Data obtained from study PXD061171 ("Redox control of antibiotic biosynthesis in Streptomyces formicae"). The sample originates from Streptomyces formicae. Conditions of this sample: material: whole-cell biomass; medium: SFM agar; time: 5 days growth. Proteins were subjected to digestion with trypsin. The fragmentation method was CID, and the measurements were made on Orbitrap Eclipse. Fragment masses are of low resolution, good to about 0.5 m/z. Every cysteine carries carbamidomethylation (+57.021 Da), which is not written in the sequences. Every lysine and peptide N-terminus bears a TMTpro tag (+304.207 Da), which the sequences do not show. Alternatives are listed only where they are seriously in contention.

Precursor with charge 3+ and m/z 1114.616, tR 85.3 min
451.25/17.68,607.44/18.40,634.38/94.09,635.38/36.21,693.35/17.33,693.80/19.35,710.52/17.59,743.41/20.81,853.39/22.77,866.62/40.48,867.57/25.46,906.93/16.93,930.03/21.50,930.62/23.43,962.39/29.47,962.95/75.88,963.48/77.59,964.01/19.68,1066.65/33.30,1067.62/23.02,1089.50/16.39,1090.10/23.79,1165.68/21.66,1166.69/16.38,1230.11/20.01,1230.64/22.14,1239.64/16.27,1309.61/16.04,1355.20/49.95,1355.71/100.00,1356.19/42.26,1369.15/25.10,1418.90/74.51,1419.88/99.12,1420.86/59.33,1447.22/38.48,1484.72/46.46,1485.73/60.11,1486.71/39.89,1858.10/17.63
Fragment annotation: [(451.25, "y1"), (607.44, "y3"), (866.62, "y6"), (1066.65, "y8"), (1165.68, "y9"), (1418.90, "y12"), (1858.10, "y16"), (930.03, "y16++"), (1355.20, "y23++"), (634.38, "b3"), (693.80, "b9++"), (1484.72, "b10"), (962.95, "b14++"), (1089.50, "b17++"), (1230.11, "b20-NH3++ or b20-H2O++"), (635.38, "b3 isotope"), (867.57, "y6 isotope"), (1067.62, "y8 isotope"), (1166.69, "y9 isotope")]
Peptide: TIDPHECLDVPTQLPGVVTVSATGVK
Est. probability: 90%
Calculated mass: 3340.8198 Da
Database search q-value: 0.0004
Source protein: Secreted subtilisin-like protease (KY5_1731, A0A291Q4X0)
Residues: 357-382
Taxon: Streptomyces formicae
Precursor neutral mass: 3340.826 Da